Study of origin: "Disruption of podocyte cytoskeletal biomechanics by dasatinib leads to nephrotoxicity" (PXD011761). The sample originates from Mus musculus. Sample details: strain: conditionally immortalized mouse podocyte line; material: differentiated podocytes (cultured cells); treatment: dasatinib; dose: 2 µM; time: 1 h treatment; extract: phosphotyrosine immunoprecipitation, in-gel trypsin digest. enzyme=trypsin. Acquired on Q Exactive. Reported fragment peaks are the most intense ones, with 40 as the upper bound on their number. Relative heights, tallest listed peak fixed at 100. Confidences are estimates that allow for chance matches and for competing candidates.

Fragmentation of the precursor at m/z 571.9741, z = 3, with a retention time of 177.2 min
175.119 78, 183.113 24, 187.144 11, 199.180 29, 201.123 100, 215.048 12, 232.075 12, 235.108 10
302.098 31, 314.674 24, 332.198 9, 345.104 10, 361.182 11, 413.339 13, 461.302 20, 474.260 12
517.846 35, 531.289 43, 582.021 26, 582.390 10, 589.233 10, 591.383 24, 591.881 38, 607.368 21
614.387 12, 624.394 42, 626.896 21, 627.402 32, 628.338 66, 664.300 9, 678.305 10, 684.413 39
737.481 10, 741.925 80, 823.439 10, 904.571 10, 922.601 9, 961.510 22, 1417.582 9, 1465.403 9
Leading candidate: AC(cam)DDAFIALLPVRPR
Probability: 99%
Formula: C76H124N22O21S | Monoisotopic mass: 1712.9032 Da | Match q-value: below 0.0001 | Protein: Paternally-expressed gene 3 protein (Peg3, Q3URU2) | Protein positions: 1179-1193 | Neutral mass: 1712.900 Da | Residues whose order the peaks leave open: A1-C2, A8-L9, P11-P14
Annotated peaks: 741.925 -> y13²⁺, 175.119 -> y1, 624.394 -> y5, 684.413 -> y12²⁺, 517.846 -> y9²⁺, 302.098 -> internal-DDA, 591.383 -> y10²⁺, 607.368 -> y5-NH3, 626.896 -> y11²⁺, 461.302 -> y8²⁺, 232.075 -> b2, 904.571 -> y8-NH3, 737.481 -> y6, 332.198 -> internal-AFI